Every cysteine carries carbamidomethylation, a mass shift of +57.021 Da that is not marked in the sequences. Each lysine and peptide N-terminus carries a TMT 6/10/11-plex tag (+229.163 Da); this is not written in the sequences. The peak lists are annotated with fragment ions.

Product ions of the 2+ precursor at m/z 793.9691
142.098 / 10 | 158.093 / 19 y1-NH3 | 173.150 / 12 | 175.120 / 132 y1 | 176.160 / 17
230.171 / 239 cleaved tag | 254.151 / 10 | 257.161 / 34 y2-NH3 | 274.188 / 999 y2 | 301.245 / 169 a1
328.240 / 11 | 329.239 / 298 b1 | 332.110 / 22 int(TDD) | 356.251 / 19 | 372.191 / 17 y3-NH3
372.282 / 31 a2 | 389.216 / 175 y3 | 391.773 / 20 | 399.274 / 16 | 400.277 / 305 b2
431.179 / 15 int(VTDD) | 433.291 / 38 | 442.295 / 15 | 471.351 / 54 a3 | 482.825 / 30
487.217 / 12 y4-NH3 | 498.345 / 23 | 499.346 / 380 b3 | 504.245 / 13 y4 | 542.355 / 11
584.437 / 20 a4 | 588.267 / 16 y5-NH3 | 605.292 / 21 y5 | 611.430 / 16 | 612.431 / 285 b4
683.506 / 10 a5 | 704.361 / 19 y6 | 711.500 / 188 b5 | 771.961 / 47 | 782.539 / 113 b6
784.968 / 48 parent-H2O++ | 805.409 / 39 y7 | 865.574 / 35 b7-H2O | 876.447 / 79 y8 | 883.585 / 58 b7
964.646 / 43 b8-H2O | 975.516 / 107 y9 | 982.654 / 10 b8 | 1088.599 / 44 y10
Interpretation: VAVIVATVTDDVR - 99%
Chemical formula: C67[13C]4H124N17[15N]O22; Theoretical neutral mass: 1585.9242 Da; Precursor mass error: -0.4 ppm; Bond coverage: 12 of 12; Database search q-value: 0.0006; Source protein: Large ribosomal subunit protein uL15/eL18 domain-containing protein (CHLRE_12g512600v5, A8IKZ2); Residues: 78-90; Measured neutral mass: 1585.924 Da; Order taken from the database: none

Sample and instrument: The sample was taken from Chlamydomonas reinhardtii. Conditions of this sample: material: extracellular vesicles from culture medium. The proteins underwent trypsin digestion. The mass spectrometer used was Orbitrap Fusion, with HCD as the fragmentation method.